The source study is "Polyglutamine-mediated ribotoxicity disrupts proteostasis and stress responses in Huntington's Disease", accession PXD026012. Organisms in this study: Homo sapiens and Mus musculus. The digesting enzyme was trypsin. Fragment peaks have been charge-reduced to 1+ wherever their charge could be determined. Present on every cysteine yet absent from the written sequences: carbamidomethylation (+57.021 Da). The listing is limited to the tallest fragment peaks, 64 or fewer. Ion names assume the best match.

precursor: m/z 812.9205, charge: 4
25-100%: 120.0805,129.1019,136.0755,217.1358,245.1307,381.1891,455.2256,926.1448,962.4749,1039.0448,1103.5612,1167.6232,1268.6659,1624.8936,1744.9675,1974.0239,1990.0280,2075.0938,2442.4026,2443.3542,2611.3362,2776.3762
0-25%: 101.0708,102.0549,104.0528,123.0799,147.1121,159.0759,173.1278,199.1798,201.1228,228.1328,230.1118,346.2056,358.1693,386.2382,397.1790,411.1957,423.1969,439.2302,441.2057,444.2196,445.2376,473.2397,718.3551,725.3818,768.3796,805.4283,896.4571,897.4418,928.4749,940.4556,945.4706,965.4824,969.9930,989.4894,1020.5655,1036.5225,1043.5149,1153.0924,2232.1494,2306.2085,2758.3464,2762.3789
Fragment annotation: 147.11 [y1+], 386.24 [y4+], 1744.97 [y16+], 1974.02 [y18+], 2075.09 [y19+], 1103.56 [y20++], 1153.09 [y21++], 2776.38 [y26+], 926.14 [y26+++], 245.13 [b2+], 473.24 [b4+], 1043.51 [b10+], 129.10 [y1-H2O+], 201.12 [y2-NH3+], 2758.35 [y26-H2O+], 455.23 [b4-H2O+], 217.14 [a2+], 228.13 [int GGI], 101.07 [imm Q], 102.05 [imm E], 104.05 [imm M]
Possible peptides:
* MLLDPM[+15.9949]GGIVMTNDGNAILREIQVQHPAAK 90%
Modified residues: oxidation on M6; Molecular formula: C139H234N40O43S3; Theoretical neutral mass: 3247.6516 Da; Precursor mass error: +0.4 ppm; Intensity explained: 40%; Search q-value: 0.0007; Precursor neutral mass: 3247.653 Da